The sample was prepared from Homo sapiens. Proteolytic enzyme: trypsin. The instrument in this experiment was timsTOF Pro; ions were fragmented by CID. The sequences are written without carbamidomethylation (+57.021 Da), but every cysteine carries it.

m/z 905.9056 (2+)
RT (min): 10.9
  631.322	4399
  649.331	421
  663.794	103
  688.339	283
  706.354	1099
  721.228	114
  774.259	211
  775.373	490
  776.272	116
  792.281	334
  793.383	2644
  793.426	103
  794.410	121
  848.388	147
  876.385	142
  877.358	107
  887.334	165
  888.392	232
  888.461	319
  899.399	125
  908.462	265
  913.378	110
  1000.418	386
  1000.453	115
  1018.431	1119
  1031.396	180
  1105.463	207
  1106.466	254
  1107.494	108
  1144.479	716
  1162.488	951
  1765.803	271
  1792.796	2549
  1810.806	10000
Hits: unknown